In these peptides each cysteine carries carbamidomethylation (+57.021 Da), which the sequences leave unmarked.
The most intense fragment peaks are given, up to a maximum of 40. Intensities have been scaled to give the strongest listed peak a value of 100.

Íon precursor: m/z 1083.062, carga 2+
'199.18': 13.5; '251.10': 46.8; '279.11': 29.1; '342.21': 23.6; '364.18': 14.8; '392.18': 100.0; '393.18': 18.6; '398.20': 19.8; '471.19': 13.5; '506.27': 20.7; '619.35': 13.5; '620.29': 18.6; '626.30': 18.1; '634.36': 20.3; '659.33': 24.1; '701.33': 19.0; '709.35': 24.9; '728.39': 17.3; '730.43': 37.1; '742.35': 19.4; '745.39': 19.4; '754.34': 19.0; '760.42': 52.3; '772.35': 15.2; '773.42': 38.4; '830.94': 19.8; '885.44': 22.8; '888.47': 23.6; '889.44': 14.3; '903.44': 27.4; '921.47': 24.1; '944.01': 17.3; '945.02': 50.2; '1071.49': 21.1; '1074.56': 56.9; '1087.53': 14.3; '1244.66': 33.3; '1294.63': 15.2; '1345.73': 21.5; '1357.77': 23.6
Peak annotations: 251.10 = a2, 364.18 = a3, 392.18 = b3, 620.29 = b5, 760.42 = y6, 773.42 = y13++, 830.94 = y14++, 903.44 = b8-H2O, 921.47 = b8, 944.01 = y16++, 1074.56 = precursor-NH3++, 1244.66 = y10, 1357.77 = y11
Sequence: DYLIDSTLEILEQELDKK, 0.90
Modifications: none; Calculated mass: 2164.1151 Da; Bond coverage: 7 of 17; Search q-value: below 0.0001

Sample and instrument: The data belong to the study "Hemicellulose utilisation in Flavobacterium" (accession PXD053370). This sample is of Flavobacterium sp. F52 origin. The sample: strain: DSM2064 (UW101); material: whole cells; medium: minimal A medium with xyloglucan. Protein digestion was performed with trypsin. The spectra were recorded on Orbitrap Fusion.